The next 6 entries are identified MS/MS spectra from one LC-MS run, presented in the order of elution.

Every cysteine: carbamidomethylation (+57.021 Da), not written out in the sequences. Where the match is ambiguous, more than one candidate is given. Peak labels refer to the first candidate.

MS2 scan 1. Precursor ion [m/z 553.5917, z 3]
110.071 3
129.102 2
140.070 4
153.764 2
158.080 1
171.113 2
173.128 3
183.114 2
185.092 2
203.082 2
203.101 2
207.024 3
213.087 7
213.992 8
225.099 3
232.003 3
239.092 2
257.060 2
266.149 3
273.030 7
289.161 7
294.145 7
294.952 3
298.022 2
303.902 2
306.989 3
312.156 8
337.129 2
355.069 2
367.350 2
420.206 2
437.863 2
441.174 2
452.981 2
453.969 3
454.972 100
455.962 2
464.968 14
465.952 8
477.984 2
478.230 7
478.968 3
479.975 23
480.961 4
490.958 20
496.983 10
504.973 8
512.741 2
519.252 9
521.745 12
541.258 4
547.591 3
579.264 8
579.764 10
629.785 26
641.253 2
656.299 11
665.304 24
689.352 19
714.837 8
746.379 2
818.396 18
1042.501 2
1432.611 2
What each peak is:
289.161 → y2
519.252 → y4
689.352 → y6
818.396 → y7
478.230 → y8(2+)
1042.501 → y9
521.745 → y9(2+)
579.264 → y10(2+)
629.785 → y11(2+)
665.304 → y12(2+)
714.837 → y13(2+)
512.741 → y9-H2O(2+)
656.299 → y12-H2O(2+)
213.087 → b2-H2O
312.156 → b3-H2O
203.101 → a2
547.591 → precursor-H2O(3+)
441.174 → int TDSH
110.071 → imm H
579.764 → y10(2+)+i
Likeliest peptide: Q[Deamidated]TVATDSHEGLTENR [high, 99%]
Modified residues: deamidation on Q1 | Formula: C66H107N21O29 | Theoretical neutral mass: 1657.7544 Da | Explained intensity: 40% | Taxon: Homo sapiens | Precursor neutral mass: 1657.753 Da

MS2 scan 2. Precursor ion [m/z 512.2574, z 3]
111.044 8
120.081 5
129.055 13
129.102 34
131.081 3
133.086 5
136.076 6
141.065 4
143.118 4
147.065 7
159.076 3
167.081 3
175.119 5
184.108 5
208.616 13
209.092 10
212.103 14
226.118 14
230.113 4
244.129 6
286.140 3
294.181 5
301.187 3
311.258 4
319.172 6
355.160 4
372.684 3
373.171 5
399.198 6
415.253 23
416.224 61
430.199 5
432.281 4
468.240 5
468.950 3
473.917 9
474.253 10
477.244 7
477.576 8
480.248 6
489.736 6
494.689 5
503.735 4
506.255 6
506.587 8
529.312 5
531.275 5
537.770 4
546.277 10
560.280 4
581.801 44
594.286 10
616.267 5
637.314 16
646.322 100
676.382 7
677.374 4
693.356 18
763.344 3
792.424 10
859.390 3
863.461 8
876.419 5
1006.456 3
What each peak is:
175.119 → y1
319.172 → y3
416.224 → y4
208.616 → y4(2+)
529.312 → y5
676.382 → y6
474.253 → y8(2+)
531.275 → y9(2+)
581.801 → y10(2+)
646.322 → y11(2+)
473.917 → y12(3+)
244.129 → b2
373.171 → b3
372.684 → b6(2+)
859.390 → b7
430.199 → b7(2+)
1006.456 → b8
503.735 → b8(2+)
560.280 → b9(2+)
399.198 → y4-NH3
637.314 → y11-H2O(2+)
226.118 → b2-H2O
355.160 → b3-H2O
506.255 → precursor-H2O(3+)
506.587 → precursor-NH3(3+)
120.081 → imm F
Likeliest peptide: DKETNRDFLPSGR [high, 99%]
Modified residues: none | Formula: C64H103N21O23 | Theoretical neutral mass: 1533.7536 Da | Explained intensity: 56% | Taxon: Homo sapiens | Precursor neutral mass: 1533.750 Da

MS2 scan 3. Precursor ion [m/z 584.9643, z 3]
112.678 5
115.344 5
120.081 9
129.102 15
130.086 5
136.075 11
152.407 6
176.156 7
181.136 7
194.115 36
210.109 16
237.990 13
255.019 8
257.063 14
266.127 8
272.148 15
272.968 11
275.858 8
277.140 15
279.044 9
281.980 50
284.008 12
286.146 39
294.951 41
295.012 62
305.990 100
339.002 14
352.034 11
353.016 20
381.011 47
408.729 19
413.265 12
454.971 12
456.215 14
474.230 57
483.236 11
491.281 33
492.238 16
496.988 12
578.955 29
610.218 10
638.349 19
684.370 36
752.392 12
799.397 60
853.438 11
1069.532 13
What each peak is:
491.281 → y4
638.349 → y5
752.392 → y6
853.438 → y7
1069.532 → y9
474.230 → b4
286.146 → b5(2+)
684.370 → b6
799.397 → b7
129.102 → y1-H2O
130.086 → y1-NH3
194.115 → y3-NH3(2+)
456.215 → b4-H2O
277.140 → b5-H2O(2+)
492.238 → b9-H2O(2+)
578.955 → precursor-H2O(3+)
120.081 → imm F
Likeliest peptide: TRESPLDTTNFSKEK [high, 99%]
Modified residues: none | Formula: C74H121N21O28 | Theoretical neutral mass: 1751.8690 Da | Explained intensity: 42% | Taxon: Homo sapiens | Precursor neutral mass: 1751.871 Da

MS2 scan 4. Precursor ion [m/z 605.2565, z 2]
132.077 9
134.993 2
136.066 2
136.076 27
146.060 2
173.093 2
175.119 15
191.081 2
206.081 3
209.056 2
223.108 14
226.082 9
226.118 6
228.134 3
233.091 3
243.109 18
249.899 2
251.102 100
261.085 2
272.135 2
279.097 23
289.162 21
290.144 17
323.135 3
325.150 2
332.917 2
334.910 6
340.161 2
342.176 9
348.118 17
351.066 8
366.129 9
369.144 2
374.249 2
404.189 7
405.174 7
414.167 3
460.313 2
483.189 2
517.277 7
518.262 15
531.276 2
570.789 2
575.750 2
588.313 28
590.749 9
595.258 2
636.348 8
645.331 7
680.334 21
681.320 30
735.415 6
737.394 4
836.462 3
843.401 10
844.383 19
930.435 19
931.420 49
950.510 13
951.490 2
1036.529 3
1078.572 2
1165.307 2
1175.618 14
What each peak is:
175.119 → y1
290.144 → y2
405.174 → y3
518.262 → y4
681.320 → y5
844.383 → y6
931.420 → y7
279.097 → b2
366.129 → b3
272.135 → y2-H2O
261.085 → b2-H2O
348.118 → b3-H2O
251.102 → a2
414.167 → int YSY
136.076 → imm Y
Likeliest peptide: DYSYYLDN[Deamidated]R [high, 99%]
Modified residues: deamidation on N8 | Formula: C54H72N12O20 | Theoretical neutral mass: 1208.4986 Da | Explained intensity: 52% | Taxon: Homo sapiens | Precursor neutral mass: 1208.498 Da

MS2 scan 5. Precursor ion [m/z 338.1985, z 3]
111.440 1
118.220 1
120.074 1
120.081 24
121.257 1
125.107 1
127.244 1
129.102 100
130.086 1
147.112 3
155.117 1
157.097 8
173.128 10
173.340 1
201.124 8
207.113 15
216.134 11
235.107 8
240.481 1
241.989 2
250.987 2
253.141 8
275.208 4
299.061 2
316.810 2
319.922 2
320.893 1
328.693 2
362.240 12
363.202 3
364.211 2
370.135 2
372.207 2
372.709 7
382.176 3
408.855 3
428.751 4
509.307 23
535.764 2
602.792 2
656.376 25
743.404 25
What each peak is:
147.112 → y1
275.208 → y2
362.240 → y3
509.307 → y4
656.376 → y5
328.693 → y5(2+)
743.404 → y6
372.207 → y6(2+)
428.751 → y7(2+)
157.097 → b2
130.086 → y1-NH3
363.202 → y6-H2O(2+)
129.102 → a2
173.128 → int LS-CO
201.124 → int LS
207.113 → int SF-CO
216.134 → int SK
235.107 → int SF
382.176 → int SFF
120.081 → imm F
Likeliest peptide: GVLSFFSKK [high, 99%]
Modified residues: none | Formula: C49H77N11O12 | Theoretical neutral mass: 1011.5753 Da | Explained intensity: 86% | Taxon: Homo sapiens | Precursor neutral mass: 1011.574 Da

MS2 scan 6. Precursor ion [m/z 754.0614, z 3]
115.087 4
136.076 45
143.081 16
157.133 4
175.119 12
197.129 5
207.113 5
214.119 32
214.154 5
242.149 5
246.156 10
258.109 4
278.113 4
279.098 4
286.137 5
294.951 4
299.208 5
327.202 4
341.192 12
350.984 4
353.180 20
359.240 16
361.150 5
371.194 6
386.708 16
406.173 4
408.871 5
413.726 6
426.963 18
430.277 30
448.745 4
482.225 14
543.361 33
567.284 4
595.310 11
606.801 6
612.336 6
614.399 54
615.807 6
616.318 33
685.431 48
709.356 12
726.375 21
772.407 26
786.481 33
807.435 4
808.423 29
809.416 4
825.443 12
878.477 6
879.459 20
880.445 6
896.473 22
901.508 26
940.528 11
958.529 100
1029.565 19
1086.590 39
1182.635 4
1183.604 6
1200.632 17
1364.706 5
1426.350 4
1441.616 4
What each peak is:
175.119 → y1
246.156 → y2
359.240 → y3
430.277 → y4
543.361 → y5
614.399 → y6
685.431 → y7
786.481 → y8
901.508 → y9
958.529 → y10
1029.565 → y11
1086.590 → y12
1200.632 → y13
242.149 → b2
612.336 → b5
726.375 → b6
825.443 → b7
940.528 → y10-H2O
1183.604 → y13-NH3
353.180 → b3-NH3
482.225 → b4-NH3
595.310 → b5-NH3
709.356 → b6-NH3
807.435 → b7-H2O
808.423 → b7-NH3
878.477 → b8-H2O
879.459 → b8-NH3
214.154 → a2
115.087 → int AA-CO
143.081 → int AA
214.119 → int NV
258.109 → int QE
278.113 → int YN
327.202 → int LNV
371.194 → int LQE
406.173 → int AYNG
136.076 → imm Y
Likeliest peptide: QLQELNVAYNGAGDTAALALAR as its M+1 isotope [fairly high, 90%]
Modified residues: none | Formula: C97H159N29O33 | Theoretical neutral mass: 2258.1655 Da | Explained intensity: 77% | Taxon: Homo sapiens | Precursor neutral mass: 2259.162 Da (M+1 peak)

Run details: The analysed material came from Homo sapiens. Digested with trypsin. The fragments were produced by HCD.